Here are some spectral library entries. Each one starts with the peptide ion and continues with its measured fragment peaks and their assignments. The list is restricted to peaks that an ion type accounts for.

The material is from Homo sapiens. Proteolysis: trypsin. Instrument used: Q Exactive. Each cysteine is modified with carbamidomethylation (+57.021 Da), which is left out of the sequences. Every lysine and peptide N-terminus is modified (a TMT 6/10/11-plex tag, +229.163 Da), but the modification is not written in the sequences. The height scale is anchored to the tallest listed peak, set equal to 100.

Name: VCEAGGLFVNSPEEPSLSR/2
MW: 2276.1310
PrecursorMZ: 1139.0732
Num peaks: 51
112.087 4 imm. R-NH3
120.081 10 imm. F
157.097 5 internal SP-CO
167.081 6 internal SP-H2O
173.128 4 internal SL-CO
175.119 24 y1
185.092 11 internal SP
199.107 5 internal PE-CO
201.124 5 internal SL
227.102 12 internal PE
230.170 100 cleaved tag
245.125 13 y2-NH3
262.151 4 y2
280.166 9 internal PSL-H2O
290.079 4 internal CE
298.176 7 internal PSL
301.243 37 a1
329.238 38 b1
356.145 18 internal PEE
358.208 4 y3-NH3
361.117 5 internal CEA
375.235 5 y3
385.208 5 internal PSLS
461.274 11 a2
489.269 26 b2
541.310 5 y5-H2O
542.294 17 y5-NH3
559.319 71 y5
590.317 28 a3
618.311 34 b3
670.353 4 y6-H2O
688.360 18 y6
746.371 13 b5
775.394 6 a6
803.392 49 b6
888.481 18 a7
897.432 7 y8-NH3
914.458 22 y8
916.475 35 b7
1001.488 8 y9
1035.549 7 a8
1063.544 30 b8
1098.513 6 y10-NH3
1115.535 10 y10
1130.563 5 parent-NH3^2
1162.614 7 b9
1214.600 4 y11
1276.657 8 b10
1361.666 4 y12
1588.792 4 y15
1659.823 4 y16
ID confidence: 0.99

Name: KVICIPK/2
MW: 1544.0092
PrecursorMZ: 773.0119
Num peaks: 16
230.170 75 cleaved tag
359.250 4 y1-NH3
376.276 14 y1
473.328 100 y2
480.308 15 b4^2
559.435 16 a1
586.421 4 y3
587.425 39 b1
686.494 21 b2
746.449 8 y4
799.584 26 b3
859.526 9 y5
931.621 8 a4
958.596 6 y6
959.606 41 b4
1072.695 34 b5
ID confidence: 0.99

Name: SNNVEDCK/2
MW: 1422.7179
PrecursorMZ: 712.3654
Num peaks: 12
230.170 100 cleaved tag
289.207 10 a1
317.202 13 b1
376.275 19 y1
536.306 23 y2
545.289 22 b3
616.358 8 a4
644.356 14 b4
651.333 14 y3
773.397 10 b5
780.376 10 y4
888.426 13 b6
ID confidence: 0.99